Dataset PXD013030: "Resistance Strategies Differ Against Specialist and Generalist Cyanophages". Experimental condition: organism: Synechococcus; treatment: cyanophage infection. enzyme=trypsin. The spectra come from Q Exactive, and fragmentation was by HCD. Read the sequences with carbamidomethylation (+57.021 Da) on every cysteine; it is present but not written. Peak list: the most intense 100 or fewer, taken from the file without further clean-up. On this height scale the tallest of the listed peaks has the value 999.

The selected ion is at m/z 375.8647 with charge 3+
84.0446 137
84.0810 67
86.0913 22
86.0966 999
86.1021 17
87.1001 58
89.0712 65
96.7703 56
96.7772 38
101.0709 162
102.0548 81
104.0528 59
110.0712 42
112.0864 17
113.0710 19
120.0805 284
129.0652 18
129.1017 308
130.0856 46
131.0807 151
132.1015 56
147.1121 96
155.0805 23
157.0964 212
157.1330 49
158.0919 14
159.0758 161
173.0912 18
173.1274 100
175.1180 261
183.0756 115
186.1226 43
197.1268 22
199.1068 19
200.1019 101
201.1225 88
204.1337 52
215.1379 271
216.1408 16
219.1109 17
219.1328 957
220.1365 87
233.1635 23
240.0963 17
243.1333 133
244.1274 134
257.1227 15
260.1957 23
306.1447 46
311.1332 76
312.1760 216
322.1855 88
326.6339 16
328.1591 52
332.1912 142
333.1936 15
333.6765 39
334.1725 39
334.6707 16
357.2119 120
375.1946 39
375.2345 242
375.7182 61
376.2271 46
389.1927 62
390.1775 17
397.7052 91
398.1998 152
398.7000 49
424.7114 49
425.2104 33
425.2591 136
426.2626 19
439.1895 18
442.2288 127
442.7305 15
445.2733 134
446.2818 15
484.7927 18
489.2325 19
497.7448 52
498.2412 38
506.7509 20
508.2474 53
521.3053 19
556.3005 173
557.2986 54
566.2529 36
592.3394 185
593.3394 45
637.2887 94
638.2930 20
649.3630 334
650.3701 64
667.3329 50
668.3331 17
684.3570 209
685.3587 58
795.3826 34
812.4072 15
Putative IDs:
1. LEAQQMIHR (prob. 99%)
Mods: none | Monoisotopic mass: 1124.5761 Da | Precursor error: -3.4 ppm
Assignments: 86.0966 -> immonium L/I, 215.1379 -> a2, 175.1180 -> y1, 312.1760 -> y2, 684.3570 -> y5, 556.3005 -> y4, 101.0709 -> immonium Q, 398.1998 -> y6-NH3²⁺, 84.0446 -> immonium E-H2O, 425.2591 -> y3, 243.1333 -> b2, 442.2288 -> b4, 102.0548 -> immonium E, 104.0528 -> immonium M, 87.1001 -> immonium L/I M+1, 685.3587 -> y5 M+1, 557.2986 -> y4 M+1, 328.1591 -> int. AQQ, 497.7448 -> y8-H2O²⁺, 667.3329 -> y5-NH3, 398.7000 -> y6-NH3²⁺ M+1, 110.0712 -> immonium H, 334.1725 -> y5-NH3²⁺, 795.3826 -> y6-NH3, 506.7509 -> y8²⁺, 426.2626 -> y3 M+1, 668.3331 -> y5-NH3 M+1, 112.0864 -> immonium R-NH3, 216.1408 -> a2 M+1, 334.6707 -> y5-NH3²⁺ M+1, 812.4072 -> y6, 158.0919 -> y1-NH3